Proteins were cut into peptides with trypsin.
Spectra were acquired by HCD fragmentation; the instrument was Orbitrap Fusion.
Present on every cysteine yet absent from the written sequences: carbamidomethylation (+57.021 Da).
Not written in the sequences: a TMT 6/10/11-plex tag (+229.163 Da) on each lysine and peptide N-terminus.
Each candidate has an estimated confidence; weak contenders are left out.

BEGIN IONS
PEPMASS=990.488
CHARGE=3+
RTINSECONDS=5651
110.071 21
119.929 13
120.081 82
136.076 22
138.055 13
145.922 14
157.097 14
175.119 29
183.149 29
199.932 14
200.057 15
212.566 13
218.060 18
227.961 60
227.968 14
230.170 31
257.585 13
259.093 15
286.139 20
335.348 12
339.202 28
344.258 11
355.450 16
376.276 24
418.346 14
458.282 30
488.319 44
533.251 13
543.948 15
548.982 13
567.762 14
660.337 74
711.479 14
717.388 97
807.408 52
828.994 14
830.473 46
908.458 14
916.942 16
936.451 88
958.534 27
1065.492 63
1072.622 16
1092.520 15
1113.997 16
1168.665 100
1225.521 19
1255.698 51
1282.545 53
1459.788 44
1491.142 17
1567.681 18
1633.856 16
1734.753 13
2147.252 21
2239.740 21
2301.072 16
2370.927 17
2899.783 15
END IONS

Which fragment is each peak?
1168.665,y11
717.388,y7
936.451,b6
120.081,immonium F
660.337,b4
1065.492,b7
1282.545,b9
807.408,b5
1255.698,y12
830.473,y8
488.319,y4
1459.788,y14
230.170,tag ion
458.282,b2
175.119,y1
339.202,int(PLQ)
958.534,y9
286.139,int(GVE)
1225.521,b8
218.060,int(CG)
1567.681,b12
259.093,int(EE)
157.097,int(GV)
908.458,a6

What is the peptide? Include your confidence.
IDSDFEECGVEGFSPLQIGGDLVTR (prob. 99%)

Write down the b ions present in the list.
b2, b4, b5, b6, b7, b8, b9 and b12.